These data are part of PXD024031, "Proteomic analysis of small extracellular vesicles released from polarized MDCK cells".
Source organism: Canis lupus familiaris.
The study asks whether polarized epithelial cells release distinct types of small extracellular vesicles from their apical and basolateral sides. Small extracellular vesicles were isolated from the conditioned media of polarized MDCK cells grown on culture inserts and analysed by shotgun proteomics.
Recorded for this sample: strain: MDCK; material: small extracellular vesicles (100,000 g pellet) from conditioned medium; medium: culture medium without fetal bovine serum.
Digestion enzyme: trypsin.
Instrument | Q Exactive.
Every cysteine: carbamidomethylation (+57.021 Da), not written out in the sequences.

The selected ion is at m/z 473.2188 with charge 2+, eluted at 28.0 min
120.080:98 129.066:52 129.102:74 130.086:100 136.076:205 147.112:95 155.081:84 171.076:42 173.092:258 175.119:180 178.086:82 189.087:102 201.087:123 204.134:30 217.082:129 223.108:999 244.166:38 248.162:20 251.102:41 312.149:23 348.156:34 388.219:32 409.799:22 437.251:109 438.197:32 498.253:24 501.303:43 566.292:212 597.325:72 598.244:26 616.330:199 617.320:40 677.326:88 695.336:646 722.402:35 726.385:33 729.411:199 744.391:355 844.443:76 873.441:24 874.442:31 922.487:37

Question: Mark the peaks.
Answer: 175.12 [y1 +R] | 437.25 [y3 +YV] | 566.29 [y4 +E] | 695.34 [y5 +E] | 251.10 [b2 +SY] | 677.33 [y5-H2O] | 223.11 [a2] | 136.08 [Y immonium]

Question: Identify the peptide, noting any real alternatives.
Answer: SYEEYVR
Match probability: 95%
Likely interfering peptide: TDIDISGPK/2 at m/z 473.25, with 147.11 [y1] | 217.08 [b2] | 244.17 [y2] | 388.22 [y4] | 501.30 [y5] | 616.33 [y6] | 729.41 [y7] | 844.44 [y8]